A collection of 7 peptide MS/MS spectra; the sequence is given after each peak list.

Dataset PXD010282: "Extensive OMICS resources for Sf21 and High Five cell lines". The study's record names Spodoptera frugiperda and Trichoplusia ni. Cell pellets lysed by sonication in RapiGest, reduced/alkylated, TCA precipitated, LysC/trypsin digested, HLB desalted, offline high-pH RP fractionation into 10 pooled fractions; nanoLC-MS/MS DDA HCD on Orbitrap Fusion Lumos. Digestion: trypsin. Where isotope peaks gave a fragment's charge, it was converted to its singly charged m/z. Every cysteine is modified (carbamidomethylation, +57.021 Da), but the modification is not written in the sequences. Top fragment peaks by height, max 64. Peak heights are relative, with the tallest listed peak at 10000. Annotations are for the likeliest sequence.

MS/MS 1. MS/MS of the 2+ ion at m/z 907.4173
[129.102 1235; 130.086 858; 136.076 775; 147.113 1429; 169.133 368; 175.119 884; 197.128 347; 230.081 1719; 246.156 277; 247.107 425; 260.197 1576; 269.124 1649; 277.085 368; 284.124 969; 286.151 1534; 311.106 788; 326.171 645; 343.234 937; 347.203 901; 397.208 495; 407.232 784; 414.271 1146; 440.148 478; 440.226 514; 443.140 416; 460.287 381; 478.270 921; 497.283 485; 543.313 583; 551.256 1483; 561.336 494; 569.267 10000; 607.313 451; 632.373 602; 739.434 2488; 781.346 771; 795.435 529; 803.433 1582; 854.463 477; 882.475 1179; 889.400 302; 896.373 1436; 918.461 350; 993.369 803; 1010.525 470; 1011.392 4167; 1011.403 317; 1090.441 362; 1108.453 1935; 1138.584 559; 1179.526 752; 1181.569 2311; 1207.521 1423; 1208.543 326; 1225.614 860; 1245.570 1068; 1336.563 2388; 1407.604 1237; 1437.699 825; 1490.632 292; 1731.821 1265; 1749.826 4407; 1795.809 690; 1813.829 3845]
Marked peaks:
* 147.113 = y1 +K
* 260.197 = y2 +L
* 478.270 = y4 +SM
* 607.313 = y5 +E
* 803.433 = y7 +PV
* 918.461 = y8 +D
* 1245.570 = y11 +PDD
* 286.151 = b2 +ER
* 569.267 = b5 +PAD
* 781.346 = b7 +PD
* 896.373 = b8 +D
* 1011.403 = b9 +D
* 1108.453 = b10 +P
* 1207.521 = b11 +V
* 1336.563 = b12 +E
* 129.102 = y1-18
* 130.086 = y1-17
* 269.124 = b2-17
* 551.256 = b5-18
* 1090.441 = b10-18
* 1179.526 = a11
* 1813.829 = p
* 169.133 = int(PV-28)
* 197.128 = int(PV)
* 284.124 = int(PAD)
* 326.171 = int(PVE)
* 440.226 = int(RPAD)
* 443.140 = int(DPDD)
Call: ERPADPDDDPVESMLK
Certainty: very high, 99%
Theoretical neutral mass: 1812.8200 Da; Intensity explained: 53%; Protein match: Cytochrome c oxidase assembly factor 4 homolog, mitochondrial (LOC118279030, A0A9R0DHY3); Protein's organism: Spodoptera frugiperda

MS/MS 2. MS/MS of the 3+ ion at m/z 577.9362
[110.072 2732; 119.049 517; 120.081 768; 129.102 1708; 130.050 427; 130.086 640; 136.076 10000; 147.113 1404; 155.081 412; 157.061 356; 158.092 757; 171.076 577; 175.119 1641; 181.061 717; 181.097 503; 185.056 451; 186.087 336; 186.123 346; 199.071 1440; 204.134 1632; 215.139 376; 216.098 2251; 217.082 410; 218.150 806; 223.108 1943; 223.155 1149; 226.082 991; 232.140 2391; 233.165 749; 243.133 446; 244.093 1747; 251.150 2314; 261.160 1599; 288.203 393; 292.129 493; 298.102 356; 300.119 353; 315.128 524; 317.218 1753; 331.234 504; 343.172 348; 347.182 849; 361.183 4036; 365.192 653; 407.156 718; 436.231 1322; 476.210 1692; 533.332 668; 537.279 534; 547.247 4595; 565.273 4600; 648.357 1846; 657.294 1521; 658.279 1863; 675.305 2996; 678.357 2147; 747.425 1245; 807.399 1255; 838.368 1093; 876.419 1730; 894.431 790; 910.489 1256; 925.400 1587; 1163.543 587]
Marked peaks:
* 175.119 = y1 +R
* 232.140 = y2 +G
* 361.183 = y3 +E
* 181.097 = y3^2
* 476.210 = y4 +D
* 547.247 = y5 +A
* 675.305 = y6 +Q
* 838.368 = y7 +Y
* 925.400 = y8 +S
* 251.150 = b2 +HL
* 365.192 = b3 +N
* 436.231 = b4 +A
* 565.273 = b5 +E
* 678.357 = b6 +L
* 807.399 = b7 +E
* 894.431 = b8 +S
* 158.092 = y1-17
* 343.172 = y3-18
* 657.294 = y6-18
* 658.279 = y6-17
* 347.182 = b3-18
* 876.419 = b8-18
* 223.155 = a2
* 537.279 = a5
* 186.087 = int(NA)
* 199.071 = int(ES-18)
* 215.139 = int(EL-28)
* 217.082 = int(ES)
* 243.133 = int(EL)
* 292.129 = int(YQ)
* 315.128 = int(NAE)
* 110.072 = H immonium
* 136.076 = Y immonium
Call: HLNAELESYQADEGR
Certainty: very high, 99%
Theoretical neutral mass: 1730.7860 Da; Intensity explained: 67%

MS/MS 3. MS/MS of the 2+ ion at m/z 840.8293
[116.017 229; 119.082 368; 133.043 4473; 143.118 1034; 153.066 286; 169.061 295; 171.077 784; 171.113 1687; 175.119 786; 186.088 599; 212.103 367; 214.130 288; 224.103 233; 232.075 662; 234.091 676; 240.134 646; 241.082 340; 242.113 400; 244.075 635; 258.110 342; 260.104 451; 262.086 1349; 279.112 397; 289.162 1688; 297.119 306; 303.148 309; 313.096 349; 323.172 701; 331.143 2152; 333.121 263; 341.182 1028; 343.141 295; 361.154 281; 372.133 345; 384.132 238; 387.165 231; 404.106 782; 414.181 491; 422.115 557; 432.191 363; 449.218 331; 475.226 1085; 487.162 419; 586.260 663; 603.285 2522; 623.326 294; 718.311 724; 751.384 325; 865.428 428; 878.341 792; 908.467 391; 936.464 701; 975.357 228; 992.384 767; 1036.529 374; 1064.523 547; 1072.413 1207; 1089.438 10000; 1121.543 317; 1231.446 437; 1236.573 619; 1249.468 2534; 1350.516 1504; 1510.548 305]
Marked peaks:
* 175.119 = y1 +R
* 289.162 = y2 +N
* 475.226 = y4 +GE
* 603.285 = y5 +Q
* 718.311 = y6 +D
* 878.341 = y7 +C
* 992.384 = y8 +N
* 1089.438 = y9 +P
* 1249.468 = y10 +C
* 1350.516 = y11 +T
* 1510.548 = y12 +C
* 171.113 = b2 +VA
* 331.143 = b3 +C
* 432.191 = b4 +T
* 586.260 = y5-17
* 975.357 = y8-17
* 1072.413 = y9-17
* 414.181 = b4-18
* 143.118 = a2
* 303.148 = a3
* 186.088 = int(QG)
* 212.103 = int(PN)
* 232.075 = int(AC)
* 234.091 = int(CT-28)
* 244.075 = int(CT-18)
* 262.086 = int(CT)
* 333.121 = int(ACT)
* 372.133 = int(CPN)
* 404.106 = int(CTC-18)
* 422.115 = int(CTC)
* 487.162 = int(PNCD)
* 133.043 = C(cam) immonium
Call: VACTCPNCDQGENR
Certainty: very high, 99%
Theoretical neutral mass: 1679.6450 Da; Intensity explained: 76%

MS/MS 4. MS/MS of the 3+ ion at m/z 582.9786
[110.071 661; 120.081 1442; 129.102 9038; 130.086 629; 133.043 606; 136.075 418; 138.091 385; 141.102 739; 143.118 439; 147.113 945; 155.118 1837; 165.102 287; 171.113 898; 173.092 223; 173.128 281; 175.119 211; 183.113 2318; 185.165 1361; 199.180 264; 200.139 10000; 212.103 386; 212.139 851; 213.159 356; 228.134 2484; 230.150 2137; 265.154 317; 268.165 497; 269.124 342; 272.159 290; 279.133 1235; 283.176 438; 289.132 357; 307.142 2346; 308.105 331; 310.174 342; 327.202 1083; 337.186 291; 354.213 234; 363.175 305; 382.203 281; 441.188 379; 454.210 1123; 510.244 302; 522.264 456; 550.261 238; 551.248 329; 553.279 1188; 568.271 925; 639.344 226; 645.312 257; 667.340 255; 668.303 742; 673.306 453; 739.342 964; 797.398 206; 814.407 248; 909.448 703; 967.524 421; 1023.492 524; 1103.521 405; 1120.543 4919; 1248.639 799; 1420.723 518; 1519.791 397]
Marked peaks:
* 147.113 = y1 +K
* 307.142 = y2 +C
* 454.210 = y3 +F
* 553.279 = y4 +V
* 668.303 = y5 +D
* 739.342 = y6 +A
* 909.448 = y8 +GL
* 1023.492 = y9 +N
* 1120.543 = y10 +P
* 1248.639 = y11 +K
* 1420.723 = y13 +AT
* 1519.791 = y14 +V
* 228.134 = b2 +NL
* 327.202 = b3 +V
* 129.102 = y1-18
* 130.086 = y1-17
* 289.132 = y2-18
* 1103.521 = y10-17
* 310.174 = b3-17
* 200.139 = a2
* 143.118 = int(VA-28)
* 171.113 = int(VA)
* 173.092 = int(AT)
* 185.165 = int(LV-28)
* 212.103 = int(PN)
* 212.139 = int(TK-18)
* 213.159 = int(LV)
* 230.150 = int(TK)
* 269.124 = int(PNG)
* 272.159 = int(VAT)
* 308.105 = int(FC)
* 568.271 = int(PNGLAD)
* 120.081 = F immonium
* 133.043 = C(cam) immonium
Call: NLVATKPNGLADVFCK
Certainty: very high, 99%
Theoretical neutral mass: 1745.9134 Da; Intensity explained: 77%

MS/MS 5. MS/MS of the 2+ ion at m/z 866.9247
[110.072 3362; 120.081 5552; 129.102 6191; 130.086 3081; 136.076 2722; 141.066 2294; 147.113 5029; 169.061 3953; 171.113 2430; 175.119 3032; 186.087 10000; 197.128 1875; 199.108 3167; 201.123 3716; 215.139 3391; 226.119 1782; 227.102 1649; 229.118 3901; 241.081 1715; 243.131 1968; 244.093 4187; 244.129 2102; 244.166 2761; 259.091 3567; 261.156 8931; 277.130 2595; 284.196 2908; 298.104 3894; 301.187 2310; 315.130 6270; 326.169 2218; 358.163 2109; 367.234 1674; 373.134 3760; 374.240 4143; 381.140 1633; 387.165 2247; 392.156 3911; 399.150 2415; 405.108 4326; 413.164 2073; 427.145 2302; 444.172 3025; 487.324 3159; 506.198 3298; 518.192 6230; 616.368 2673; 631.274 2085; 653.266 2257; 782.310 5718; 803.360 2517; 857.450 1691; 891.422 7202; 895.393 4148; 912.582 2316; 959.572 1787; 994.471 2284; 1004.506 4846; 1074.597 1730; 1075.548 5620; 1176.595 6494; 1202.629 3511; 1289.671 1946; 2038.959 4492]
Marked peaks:
* 147.113 = y1 +K
* 261.156 = y2 +N
* 374.240 = y3 +I
* 487.324 = y4 +L
* 616.368 = y5 +E
* 891.422 = y7 +CD
* 1004.506 = y8 +I
* 1075.548 = y9 +A
* 1176.595 = y10 +T
* 1289.671 = y11 +L
* 186.087 = b2 +AN
* 315.130 = b3 +E
* 444.172 = b4 +E
* 129.102 = y1-18
* 130.086 = y1-17
* 244.129 = y2-17
* 169.061 = b2-17
* 298.104 = b3-17
* 427.145 = b4-17
* 358.163 = int(DEL)
* 373.134 = int(NEE)
* 405.108 = int(CDE)
* 518.192 = int(ICDE)
Call: ANEELTAICDELINK
Certainty: very high, 99%
Theoretical neutral mass: 1731.8349 Da; Intensity explained: 48%

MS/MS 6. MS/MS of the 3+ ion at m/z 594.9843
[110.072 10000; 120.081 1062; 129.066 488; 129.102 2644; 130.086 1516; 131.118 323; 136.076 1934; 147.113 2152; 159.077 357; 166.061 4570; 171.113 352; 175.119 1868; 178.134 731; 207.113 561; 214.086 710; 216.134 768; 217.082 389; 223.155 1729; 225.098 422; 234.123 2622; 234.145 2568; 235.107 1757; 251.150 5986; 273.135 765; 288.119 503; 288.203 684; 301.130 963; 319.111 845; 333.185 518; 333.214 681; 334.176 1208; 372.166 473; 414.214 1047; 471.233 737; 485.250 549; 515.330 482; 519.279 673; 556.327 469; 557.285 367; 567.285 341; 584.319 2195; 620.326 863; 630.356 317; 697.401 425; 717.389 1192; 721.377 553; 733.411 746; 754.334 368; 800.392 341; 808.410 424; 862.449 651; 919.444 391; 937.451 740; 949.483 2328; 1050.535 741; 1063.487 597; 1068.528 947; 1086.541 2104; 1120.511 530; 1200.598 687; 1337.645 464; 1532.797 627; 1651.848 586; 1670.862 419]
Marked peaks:
* 147.113 = y1 +K
* 234.145 = y2 +S
* 333.214 = y3 +V
* 519.279 = y5 +GE
* 620.326 = y6 +T
* 733.411 = y7 +L
* 862.449 = y8 +E
* 949.483 = y9 +S
* 1086.541 = y10 +H
* 1532.797 = y14
* 251.150 = b2 +IH
* 414.214 = b3 +Y
* 485.250 = b4 +A
* 584.319 = b5 +V
* 697.401 = b6 +L
* 1050.535 = b9 +HSE
* 129.102 = y1-18
* 130.086 = y1-17
* 216.134 = y2-18
* 1068.528 = y10-18
* 1651.848 = y15-18
* 234.123 = b4-18^2
* 223.155 = a2
* 556.327 = a5
* 159.077 = int(TG)
* 171.113 = int(AV)
* 207.113 = int(YA-28)
* 217.082 = int(SE)
* 225.098 = int(HS)
* 235.107 = int(YA)
* 273.135 = int(HY-28)
* 288.119 = int(TGE)
* 301.130 = int(HY)
* 334.176 = int(YAV)
* 372.166 = int(HYA)
* 471.233 = int(HYAV)
* 110.072 = H immonium
* 136.076 = Y immonium
Call: IHYAVLHSELTGEVSK
Certainty: very high, 99%
Theoretical neutral mass: 1781.9312 Da; Intensity explained: 74%

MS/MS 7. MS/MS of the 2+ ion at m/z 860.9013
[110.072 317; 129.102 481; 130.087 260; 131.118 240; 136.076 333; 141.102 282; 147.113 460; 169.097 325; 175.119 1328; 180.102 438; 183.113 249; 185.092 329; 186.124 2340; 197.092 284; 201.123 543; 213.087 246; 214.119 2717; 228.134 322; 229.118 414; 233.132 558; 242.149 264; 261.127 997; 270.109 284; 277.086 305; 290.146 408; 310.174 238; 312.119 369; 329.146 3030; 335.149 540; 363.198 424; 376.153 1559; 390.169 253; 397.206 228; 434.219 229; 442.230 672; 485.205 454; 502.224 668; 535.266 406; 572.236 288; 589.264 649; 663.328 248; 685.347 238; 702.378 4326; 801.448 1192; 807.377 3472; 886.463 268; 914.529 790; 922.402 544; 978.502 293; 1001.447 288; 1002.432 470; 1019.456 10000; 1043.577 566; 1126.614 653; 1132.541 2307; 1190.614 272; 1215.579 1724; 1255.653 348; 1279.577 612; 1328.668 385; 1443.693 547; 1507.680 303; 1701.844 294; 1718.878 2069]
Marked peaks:
* 175.119 = y1 +R
* 335.149 = y2 +C
* 434.219 = y3 +V
* 535.266 = y4 +T
* 663.328 = y5 +Q
* 807.377 = y7 +GS
* 922.402 = y8 +D
* 1019.456 = y9 +P
* 1132.541 = y10 +L
* 1279.577 = y11 +M(ox)
* 1507.680 = y13 +DI
* 214.119 = b2 +NV
* 329.146 = b3 +D
* 442.230 = b4 +I
* 589.264 = b5 +M(ox)
* 1001.447 = y9-18
* 1002.432 = y9-17
* 1215.579 = y11-64
* 1328.668 = y12-64
* 1443.693 = y13-64
* 197.092 = b2-17
* 312.119 = b3-17
* 572.236 = b5-17
* 186.124 = a2
* 183.113 = int(TV-18)
* 185.092 = int(PD-28)
* 201.123 = int(TV)
* 213.087 = int(PD)
* 229.118 = int(DI)
* 233.132 = int(IM(ox)-28)
* 261.127 = int(IM(ox))
* 270.109 = int(PDG)
* 376.153 = int(DIM(ox))
Call: NVDIM(ox)LPDGSQTVCR
Certainty: very high, 99%
Theoretical neutral mass: 1719.7920 Da; Intensity explained: 68%